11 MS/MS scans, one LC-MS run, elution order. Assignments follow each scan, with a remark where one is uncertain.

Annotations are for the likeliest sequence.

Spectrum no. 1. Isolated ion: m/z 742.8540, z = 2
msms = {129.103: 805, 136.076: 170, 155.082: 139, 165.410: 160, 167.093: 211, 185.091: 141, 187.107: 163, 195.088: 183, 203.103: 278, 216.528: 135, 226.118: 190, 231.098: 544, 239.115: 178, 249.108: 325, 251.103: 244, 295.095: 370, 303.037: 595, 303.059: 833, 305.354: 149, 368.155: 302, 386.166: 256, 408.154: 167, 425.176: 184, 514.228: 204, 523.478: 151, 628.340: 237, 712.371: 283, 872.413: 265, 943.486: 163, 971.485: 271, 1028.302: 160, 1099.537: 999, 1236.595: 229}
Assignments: a2 = 203.103, b2 = 231.098, y2 = 249.108, y3-H2O = 368.155, y3 = 386.166, y4-H2O = 425.176, y5 = 514.228, b7 = 872.413, a8 = 943.486, b8 = 971.485, b10 = 1099.537, b11 = 1236.595
Shortlist:
1. TEELNREVAGHTE, 0.80

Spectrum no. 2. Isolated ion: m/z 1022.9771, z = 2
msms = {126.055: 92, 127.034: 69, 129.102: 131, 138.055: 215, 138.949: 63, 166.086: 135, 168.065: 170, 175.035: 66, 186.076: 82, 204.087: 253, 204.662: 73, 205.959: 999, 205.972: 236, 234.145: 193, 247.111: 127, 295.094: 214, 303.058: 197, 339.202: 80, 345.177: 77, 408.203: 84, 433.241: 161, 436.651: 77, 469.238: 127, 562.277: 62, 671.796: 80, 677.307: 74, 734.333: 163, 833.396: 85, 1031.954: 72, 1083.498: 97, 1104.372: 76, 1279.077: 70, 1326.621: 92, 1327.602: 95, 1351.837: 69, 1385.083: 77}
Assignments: y1-H2O = 129.102, y2 = 234.145, b2 = 247.111, b4-CH4SO = 339.202, y3-NH3 = 345.177, y4 = 433.241, y5 = 562.277, y6 = 677.307, y7 = 734.333, y8 = 833.396, y10 = 1083.498, y12 = 1326.621
Shortlist:
1. VM[+15.9949]VGMGQKDSYVGDEAQSK, 0.95
Monoisotopic mass: 2043.9241 Da
Error: +7.6 ppm
Intensity explained: 27%
Bond coverage: 9 of 18
Order not shown by the fragments: V1-M2, V3-Q7, K8-D9, S10-Y11, A16-Q17, S18-K19

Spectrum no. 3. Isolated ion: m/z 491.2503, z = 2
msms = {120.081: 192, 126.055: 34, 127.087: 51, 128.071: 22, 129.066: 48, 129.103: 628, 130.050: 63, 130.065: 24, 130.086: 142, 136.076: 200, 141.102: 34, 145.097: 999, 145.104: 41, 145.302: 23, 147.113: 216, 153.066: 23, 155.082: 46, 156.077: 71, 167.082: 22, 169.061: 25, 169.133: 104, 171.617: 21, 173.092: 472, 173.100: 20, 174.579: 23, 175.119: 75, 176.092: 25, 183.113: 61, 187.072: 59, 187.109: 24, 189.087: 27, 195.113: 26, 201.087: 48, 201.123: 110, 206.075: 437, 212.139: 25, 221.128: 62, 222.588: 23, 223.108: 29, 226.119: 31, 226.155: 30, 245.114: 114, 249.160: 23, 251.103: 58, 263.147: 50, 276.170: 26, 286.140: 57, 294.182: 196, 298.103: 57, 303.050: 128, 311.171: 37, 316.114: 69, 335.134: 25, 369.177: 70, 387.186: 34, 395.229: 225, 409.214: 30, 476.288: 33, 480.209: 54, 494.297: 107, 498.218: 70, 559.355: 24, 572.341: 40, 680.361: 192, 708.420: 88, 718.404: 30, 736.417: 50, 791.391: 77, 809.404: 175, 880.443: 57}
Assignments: imm F = 120.081, y1-H2O = 129.103, y1-NH3 = 130.086, a2 = 145.097, y1 = 147.113, b2-H2O = 155.082, int(EG-H2O) = 169.061, b2 = 173.092, int(VT-H2O) = 183.113, int(EG) = 187.072, int(AE) = 201.087, int(VT) = 201.123, y2-H2O = 276.170, int(GEV) = 286.140, y2 = 294.182, int(EGE-H2O) = 298.103, int(EGE) = 316.114, int(GEVT) = 387.186, y3 = 395.229, y4-H2O = 476.288, y4 = 494.297, y6 = 680.361, y7-H2O = 791.391, y7 = 809.404, y8 = 880.443
Shortlist:
1. TAEGEVTFK, 0.99
Monoisotopic mass: 980.4815 Da
Error: +4.7 ppm
Intensity explained: 63%
Bond coverage: 7 of 8
Order not shown by the fragments: G4-E5

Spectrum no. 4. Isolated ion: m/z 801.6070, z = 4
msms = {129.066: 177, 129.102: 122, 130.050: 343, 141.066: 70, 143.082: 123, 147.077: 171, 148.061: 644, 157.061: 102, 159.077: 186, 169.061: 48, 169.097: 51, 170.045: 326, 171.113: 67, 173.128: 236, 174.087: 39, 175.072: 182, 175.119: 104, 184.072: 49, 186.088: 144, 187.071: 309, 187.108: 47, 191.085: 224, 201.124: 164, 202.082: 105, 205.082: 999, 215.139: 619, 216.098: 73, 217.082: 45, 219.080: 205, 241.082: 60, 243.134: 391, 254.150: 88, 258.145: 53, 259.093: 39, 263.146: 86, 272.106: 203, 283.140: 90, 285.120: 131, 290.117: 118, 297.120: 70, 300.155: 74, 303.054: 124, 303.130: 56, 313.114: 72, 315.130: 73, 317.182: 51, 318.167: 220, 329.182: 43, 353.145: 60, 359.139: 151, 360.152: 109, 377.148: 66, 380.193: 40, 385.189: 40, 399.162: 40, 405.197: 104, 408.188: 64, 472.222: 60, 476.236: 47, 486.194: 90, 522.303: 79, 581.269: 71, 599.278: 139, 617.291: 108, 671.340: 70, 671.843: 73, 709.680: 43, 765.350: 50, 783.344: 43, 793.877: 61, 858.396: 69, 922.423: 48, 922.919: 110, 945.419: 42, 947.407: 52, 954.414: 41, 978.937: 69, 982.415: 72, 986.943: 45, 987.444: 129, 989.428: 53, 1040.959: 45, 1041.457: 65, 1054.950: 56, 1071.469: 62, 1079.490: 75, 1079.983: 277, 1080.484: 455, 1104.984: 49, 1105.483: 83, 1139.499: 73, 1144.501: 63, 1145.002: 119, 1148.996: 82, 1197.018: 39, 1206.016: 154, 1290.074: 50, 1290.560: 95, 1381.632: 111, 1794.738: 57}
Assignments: y1-H2O = 130.050, a2 = 147.077, y1 = 148.061, b2-H2O = 157.061, b2 = 175.072, int(GGS-H2O) = 184.072, y2-H2O = 187.071, int(GGS) = 202.082, y2 = 205.082, int(GSL) = 258.145, int(SMA-H2O) = 272.106, b3-H2O = 285.120, int(SMA) = 290.117, y3-H2O = 300.155, b3 = 303.130, y3 = 318.167, int(ASLG) = 329.182, b4 = 360.152, int(SMAS) = 377.148, b5-H2O = 399.162, y4 = 405.197, y5 = 476.236, b6-H2O = 486.194, b7-H2O = 599.278, b7 = 617.291, b20 2+ = 1040.959, b11-H2O = 1041.457, b21 2+ = 1105.483, b22 2+ = 1148.996, b23-H2O 2+ = 1197.018, b23 2+ = 1206.016, b25-H2O 2+ = 1290.074, b25-NH3 2+ = 1290.560, b14 = 1381.632
Shortlist:
1. SSQGGSLPSEEKGHPQEESEESNVSMASLGE, 0.90
Monoisotopic mass: 3202.3844 Da
Error: +4.5 ppm
Intensity explained: 42%
Bond coverage: 14 of 30
Protein: Secretogranin-1 (CHGB, P05060)
Position in protein: 293-323
Order not shown by the fragments: G5-L7, P8-H14, P15-E20, V24-M26

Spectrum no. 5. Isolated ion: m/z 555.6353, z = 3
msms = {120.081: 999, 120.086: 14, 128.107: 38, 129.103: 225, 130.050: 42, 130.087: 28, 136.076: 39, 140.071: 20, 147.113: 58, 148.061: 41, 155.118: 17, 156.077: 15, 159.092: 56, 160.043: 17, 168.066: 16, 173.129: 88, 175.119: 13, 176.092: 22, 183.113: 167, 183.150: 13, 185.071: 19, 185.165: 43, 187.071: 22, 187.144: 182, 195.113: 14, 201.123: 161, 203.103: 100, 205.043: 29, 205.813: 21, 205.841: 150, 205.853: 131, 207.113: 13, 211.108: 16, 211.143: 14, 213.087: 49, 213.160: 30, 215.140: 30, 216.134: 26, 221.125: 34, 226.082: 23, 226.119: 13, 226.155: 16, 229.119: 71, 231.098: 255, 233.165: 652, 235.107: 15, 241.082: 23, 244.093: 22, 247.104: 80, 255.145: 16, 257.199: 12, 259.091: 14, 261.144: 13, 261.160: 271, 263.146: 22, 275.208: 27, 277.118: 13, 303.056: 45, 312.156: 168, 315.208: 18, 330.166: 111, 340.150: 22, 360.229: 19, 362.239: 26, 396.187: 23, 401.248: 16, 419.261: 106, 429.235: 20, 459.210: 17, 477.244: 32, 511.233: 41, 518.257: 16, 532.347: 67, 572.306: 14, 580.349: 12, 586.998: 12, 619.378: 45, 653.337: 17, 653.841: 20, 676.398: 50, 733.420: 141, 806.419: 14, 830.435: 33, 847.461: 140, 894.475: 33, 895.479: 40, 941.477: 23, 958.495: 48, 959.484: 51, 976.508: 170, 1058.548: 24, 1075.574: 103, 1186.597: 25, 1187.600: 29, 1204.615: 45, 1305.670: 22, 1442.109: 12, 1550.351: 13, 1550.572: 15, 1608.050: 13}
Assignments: imm F = 120.081, y1-H2O = 129.103, y1-NH3 = 130.087, y1 = 147.113, int(VT-CO) = 173.129, int(VT-H2O) = 183.113, int(LV-CO) = 185.165, int(VT) = 201.123, int(TE-CO) = 203.103, int(EV-H2O) = 211.108, int(TE-H2O) = 213.087, int(LV) = 213.160, int(SK) = 216.134, int(EN-H2O) = 226.082, int(EV) = 229.119, int(TE) = 231.098, a2 = 233.165, int(EN) = 244.093, y2-H2O = 257.199, b2 = 261.160, y2 = 275.208, int(VTE-H2O) = 312.156, int(VTE) = 330.166, b3 = 360.229, y3 = 362.239, y4-H2O = 401.248, y4 = 419.261, int(VTEV) = 429.235, int(TEVE) = 459.210, y5 = 532.347, b5-H2O = 572.306, y6 = 619.378, y13 2+ = 653.337, y13 2+ M+1 = 653.841, y7 = 676.398, y8 = 733.420, y9-NH3 = 830.435, y9 = 847.461, y10-H2O = 958.495, y10-NH3 = 959.484, y10 = 976.508, y11-NH3 = 1058.548, y11 = 1075.574, y12-H2O = 1186.597, y12-NH3 = 1187.600, y12 = 1204.615, y13 = 1305.670
Shortlist:
1. FLVTEVENGGSLGSKK, 0.99
Monoisotopic mass: 1663.8781 Da
Error: +3.6 ppm
Intensity explained: 75%
Bond coverage: 14 of 15
Protein: Pyruvate kinase PKM (PKM, P14618)
Position in protein: 192-207
Order not shown by the fragments: F1-L2

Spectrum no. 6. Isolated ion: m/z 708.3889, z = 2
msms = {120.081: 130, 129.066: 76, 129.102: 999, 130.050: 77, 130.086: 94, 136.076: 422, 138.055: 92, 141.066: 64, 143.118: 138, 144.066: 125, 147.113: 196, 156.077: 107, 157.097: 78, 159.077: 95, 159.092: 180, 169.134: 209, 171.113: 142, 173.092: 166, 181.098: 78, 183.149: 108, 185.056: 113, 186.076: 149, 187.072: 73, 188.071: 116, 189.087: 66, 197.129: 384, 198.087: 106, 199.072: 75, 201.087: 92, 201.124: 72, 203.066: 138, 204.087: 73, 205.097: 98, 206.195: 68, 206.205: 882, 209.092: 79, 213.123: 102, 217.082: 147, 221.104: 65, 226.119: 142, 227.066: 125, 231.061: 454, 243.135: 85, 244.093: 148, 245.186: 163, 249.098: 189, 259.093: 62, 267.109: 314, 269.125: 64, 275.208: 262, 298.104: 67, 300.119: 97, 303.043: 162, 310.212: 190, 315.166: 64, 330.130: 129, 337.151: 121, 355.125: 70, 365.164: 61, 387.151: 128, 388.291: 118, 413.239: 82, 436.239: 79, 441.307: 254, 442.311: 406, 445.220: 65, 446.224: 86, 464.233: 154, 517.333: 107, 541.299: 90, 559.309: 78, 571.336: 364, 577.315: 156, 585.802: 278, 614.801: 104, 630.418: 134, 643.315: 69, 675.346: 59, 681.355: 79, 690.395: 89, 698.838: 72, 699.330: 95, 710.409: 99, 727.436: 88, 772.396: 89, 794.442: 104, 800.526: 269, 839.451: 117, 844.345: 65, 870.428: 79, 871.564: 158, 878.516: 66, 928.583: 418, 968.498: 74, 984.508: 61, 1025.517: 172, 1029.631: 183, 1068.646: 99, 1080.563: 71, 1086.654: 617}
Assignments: y1-H2O = 129.102, y1-NH3 = 130.086, y1 = 147.113, a2 = 203.066, b2 = 231.061, y2 = 275.208, int(VGTG) = 315.166, b3 = 330.130, b4 = 387.151, y3 = 388.291, int(GLLE) = 413.239, y4 = 517.333, y5 = 630.418, y7 = 800.526, y8 = 871.564, y9 = 928.583, y10 = 1029.631, y11-H2O = 1068.646, y11 = 1086.654
Shortlist:
1. DDVGTGAGLLEIKK, 0.90
Monoisotopic mass: 1414.7668 Da
Error: -2.5 ppm
Intensity explained: 30%
Bond coverage: 11 of 13
Protein: T-complex protein 1 subunit gamma (CCT3, P49368)
Position in protein: 341-354
Order not shown by the fragments: G8-L9

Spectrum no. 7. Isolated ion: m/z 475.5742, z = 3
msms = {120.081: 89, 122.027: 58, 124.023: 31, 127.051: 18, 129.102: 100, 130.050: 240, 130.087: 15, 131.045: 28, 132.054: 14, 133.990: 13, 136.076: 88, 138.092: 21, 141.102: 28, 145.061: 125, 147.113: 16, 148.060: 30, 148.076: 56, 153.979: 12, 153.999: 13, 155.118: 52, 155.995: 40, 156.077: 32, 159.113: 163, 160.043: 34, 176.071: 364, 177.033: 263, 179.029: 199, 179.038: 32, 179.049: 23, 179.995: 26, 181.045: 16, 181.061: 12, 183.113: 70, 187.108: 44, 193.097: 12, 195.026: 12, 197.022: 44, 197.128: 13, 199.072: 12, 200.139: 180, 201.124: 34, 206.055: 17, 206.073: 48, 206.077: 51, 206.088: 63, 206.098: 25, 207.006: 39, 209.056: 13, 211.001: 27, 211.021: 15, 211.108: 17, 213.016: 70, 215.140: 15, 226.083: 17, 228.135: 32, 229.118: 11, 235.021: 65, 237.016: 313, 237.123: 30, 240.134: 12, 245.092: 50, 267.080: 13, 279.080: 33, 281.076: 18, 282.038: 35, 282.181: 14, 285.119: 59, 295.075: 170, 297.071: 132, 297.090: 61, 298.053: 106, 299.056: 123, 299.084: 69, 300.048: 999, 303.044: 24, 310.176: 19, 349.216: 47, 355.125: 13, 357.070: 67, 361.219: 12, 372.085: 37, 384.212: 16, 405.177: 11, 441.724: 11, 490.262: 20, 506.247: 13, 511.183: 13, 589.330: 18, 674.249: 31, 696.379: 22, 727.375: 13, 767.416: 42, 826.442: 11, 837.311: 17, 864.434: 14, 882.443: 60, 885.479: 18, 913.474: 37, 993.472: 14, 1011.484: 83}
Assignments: y1-H2O = 130.050, y1 = 148.060, a2 = 200.139, b2-NH3 = 211.108, b2 = 228.135, y2 = 285.119, y7 2+ = 384.212, y8 2+ = 441.724, y9 2+ = 506.247, y6 = 696.379, y7 = 767.416, y8-H2O = 864.434, y8 = 882.443, y9-H2O = 993.472, y9 = 1011.484
Shortlist:
1. NLSVEDAARLAHE, 0.85
Monoisotopic mass: 1423.7056 Da
Error: -3.4 ppm
Intensity explained: 14%
Bond coverage: 7 of 12
Protein: Catalase (CAT, P00432)
Position in protein: 244-256
Order not shown by the fragments: N1-L2, S3-V4, A8-A11

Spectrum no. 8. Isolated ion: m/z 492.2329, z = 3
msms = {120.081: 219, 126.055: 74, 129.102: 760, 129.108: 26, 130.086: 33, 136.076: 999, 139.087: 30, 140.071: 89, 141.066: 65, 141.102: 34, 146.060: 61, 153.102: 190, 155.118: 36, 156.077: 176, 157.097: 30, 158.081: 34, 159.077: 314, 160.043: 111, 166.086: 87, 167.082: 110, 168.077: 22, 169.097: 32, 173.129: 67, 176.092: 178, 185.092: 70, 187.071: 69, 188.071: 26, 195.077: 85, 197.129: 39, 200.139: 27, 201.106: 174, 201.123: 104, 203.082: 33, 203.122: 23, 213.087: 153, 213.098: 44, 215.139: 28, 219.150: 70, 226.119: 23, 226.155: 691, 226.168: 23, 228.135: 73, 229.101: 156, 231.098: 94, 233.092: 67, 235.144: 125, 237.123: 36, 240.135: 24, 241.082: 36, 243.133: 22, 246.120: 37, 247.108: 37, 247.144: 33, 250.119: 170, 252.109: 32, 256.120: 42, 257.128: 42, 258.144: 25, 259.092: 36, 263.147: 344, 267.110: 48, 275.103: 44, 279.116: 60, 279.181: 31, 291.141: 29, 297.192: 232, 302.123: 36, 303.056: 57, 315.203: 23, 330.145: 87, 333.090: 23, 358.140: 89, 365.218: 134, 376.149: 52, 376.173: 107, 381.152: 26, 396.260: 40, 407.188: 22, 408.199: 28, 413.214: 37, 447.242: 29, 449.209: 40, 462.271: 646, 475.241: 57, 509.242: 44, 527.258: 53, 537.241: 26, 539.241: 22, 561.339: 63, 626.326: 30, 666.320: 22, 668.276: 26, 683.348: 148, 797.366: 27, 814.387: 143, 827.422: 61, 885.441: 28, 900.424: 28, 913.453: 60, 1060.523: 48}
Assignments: imm F = 120.081, y1-H2O = 129.102, y1-NH3 = 130.086, a2 = 159.077, b2 = 187.071, y2-H2O = 258.144, y3 = 413.214, y4-H2O = 509.242, y4 = 527.258, y5 = 626.326, y6-NH3 = 666.320, y6 = 683.348, y7-NH3 = 797.366, y7 = 814.387, y8 = 913.453, y9 = 1060.523
Shortlist:
1. DAPMFVMGVNHEK, 0.90
Monoisotopic mass: 1473.6745 Da
Error: +1.6 ppm
Intensity explained: 21%
Bond coverage: 8 of 12
Protein: Glyceraldehyde-3-phosphate dehydrogenase (GAPDH, P04406)
Position in protein: 127-139
Order not shown by the fragments: D1-A2, P3-M4, H11-K13

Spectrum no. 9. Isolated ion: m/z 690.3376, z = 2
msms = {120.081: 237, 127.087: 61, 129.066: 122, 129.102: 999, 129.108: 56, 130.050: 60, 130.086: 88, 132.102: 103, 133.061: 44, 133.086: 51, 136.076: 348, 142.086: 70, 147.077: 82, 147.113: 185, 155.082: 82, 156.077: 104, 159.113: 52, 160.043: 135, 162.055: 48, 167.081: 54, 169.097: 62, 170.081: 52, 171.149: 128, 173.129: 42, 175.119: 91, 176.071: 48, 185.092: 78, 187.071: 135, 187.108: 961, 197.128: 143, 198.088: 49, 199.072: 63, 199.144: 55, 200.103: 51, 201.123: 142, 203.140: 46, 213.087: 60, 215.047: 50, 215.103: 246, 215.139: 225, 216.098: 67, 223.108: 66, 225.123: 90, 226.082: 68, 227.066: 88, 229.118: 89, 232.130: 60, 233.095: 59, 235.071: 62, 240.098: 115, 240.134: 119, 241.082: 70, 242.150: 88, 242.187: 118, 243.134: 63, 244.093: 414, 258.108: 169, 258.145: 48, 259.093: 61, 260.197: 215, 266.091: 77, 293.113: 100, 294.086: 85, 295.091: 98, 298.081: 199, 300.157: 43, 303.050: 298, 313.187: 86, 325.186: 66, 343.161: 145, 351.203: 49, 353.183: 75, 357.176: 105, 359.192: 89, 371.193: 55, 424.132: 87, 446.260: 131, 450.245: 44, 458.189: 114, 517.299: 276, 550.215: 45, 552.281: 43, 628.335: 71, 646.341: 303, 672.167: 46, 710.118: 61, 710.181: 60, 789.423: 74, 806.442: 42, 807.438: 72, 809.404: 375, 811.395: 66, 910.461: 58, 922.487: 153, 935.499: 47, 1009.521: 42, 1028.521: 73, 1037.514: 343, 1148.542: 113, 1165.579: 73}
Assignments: y1-H2O = 129.102, y1-NH3 = 130.086, imm Y = 136.076, y1 = 147.113, a2 = 187.108, b2 = 215.103, int(EAG-H2O) = 240.098, y2-H2O = 242.187, int(EAG) = 258.108, y2 = 260.197, int(GEL) = 300.157, b3 = 343.161, int(QDL) = 357.176, int(AGEL) = 371.193, y4 = 446.260, b4 = 458.189, y5 = 517.299, y6-H2O = 628.335, y6 = 646.341, y7 = 809.404, y8 = 922.487, y9 = 1037.514, y10-NH3 = 1148.542, y10 = 1165.579
Shortlist:
1. DVQDLYEAGELK, 0.99
Monoisotopic mass: 1378.6616 Da
Error: -0.7 ppm
Intensity explained: 47%
Bond coverage: 9 of 11
Protein: Annexin A6 (ANXA6, P08133)
Position in protein: 180-191
Order not shown by the fragments: D1-V2, G9-E10

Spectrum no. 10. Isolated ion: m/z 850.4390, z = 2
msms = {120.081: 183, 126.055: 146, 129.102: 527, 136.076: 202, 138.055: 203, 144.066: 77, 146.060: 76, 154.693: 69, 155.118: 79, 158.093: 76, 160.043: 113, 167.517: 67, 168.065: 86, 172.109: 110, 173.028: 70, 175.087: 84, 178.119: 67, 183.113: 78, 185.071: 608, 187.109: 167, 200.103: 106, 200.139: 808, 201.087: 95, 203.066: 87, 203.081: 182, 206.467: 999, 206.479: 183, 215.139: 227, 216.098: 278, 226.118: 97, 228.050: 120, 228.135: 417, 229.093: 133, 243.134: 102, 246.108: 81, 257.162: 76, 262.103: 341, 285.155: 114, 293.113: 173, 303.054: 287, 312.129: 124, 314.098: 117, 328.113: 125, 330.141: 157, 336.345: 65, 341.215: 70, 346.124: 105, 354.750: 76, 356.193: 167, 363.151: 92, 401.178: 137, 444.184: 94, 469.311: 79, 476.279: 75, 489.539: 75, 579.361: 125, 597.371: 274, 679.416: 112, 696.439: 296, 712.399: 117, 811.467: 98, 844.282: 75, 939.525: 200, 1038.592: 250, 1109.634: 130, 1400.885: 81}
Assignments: a2 = 200.139, b2 = 228.135, a3 = 257.162, y2 = 262.103, b3 = 285.155, int(NNT-H2O) = 312.129, int(NNT) = 330.141, y3-NH3 = 346.124, b4 = 356.193, y3 = 363.151, int(ANNT) = 401.178, int(NNTN) = 444.184, int(KLVQ) = 469.311, b6-H2O = 579.361, b6 = 597.371, b7-NH3 = 679.416, b7 = 696.439, b9 = 939.525, b10 = 1038.592, b11 = 1109.634
Shortlist:
1. NIGAKLVQDVANNTNE, 0.99
Monoisotopic mass: 1698.8537 Da
Error: +5.7 ppm
Intensity explained: 36%
Bond coverage: 10 of 15
Protein: 60 kDa heat shock protein, mitochondrial (HSPD1, P10809)
Position in protein: 92-107
Order not shown by the fragments: N1-I2, K5-L6, Q8-D9, N15-E16

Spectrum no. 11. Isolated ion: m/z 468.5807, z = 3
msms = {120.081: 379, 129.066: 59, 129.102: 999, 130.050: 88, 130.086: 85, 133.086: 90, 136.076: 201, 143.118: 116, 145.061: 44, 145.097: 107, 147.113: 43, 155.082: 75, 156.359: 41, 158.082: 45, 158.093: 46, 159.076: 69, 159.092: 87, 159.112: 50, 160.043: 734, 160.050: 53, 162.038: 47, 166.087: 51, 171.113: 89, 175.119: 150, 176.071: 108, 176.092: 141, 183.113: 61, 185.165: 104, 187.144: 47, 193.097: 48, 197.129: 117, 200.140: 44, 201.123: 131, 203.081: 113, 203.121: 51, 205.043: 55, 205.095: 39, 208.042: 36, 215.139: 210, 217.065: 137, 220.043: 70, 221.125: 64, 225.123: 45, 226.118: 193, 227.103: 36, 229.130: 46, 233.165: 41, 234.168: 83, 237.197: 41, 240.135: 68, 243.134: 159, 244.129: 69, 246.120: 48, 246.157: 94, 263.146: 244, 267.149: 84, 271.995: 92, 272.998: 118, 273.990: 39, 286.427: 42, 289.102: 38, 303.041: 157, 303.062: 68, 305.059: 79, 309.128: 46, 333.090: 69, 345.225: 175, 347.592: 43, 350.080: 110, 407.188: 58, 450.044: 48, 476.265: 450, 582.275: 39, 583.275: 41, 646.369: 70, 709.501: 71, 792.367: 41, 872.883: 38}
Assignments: y1-NH3 = 158.093, y1 = 175.119, a2 = 215.139, b2-H2O = 225.123, y2-NH3 = 229.130, b2 = 243.134, y2 = 246.157, y3 = 345.225, y4 = 476.265, y6 = 646.369
Shortlist:
1. EILEASDGIMVAR, 0.99
Monoisotopic mass: 1402.7126 Da
Error: +5.4 ppm
Intensity explained: 17%
Bond coverage: 6 of 12
Protein: Pyruvate kinase PKM (PKM, P14618)
Position in protein: 282-294
Order not shown by the fragments: E1-I2, L3-D7, G8-I9

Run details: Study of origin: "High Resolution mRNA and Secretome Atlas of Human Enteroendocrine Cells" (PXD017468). organism=Homo sapiens. The sample: material: organoid conditioned medium; treatment: forskolin; dose: 10 µM; time: 24 h secretion after 5 days differentiation; extract: 10 kDa filtrate, endogenous peptides. enzyme=trypsin. Which instrument and fragmentation? Q Exactive HF and HCD.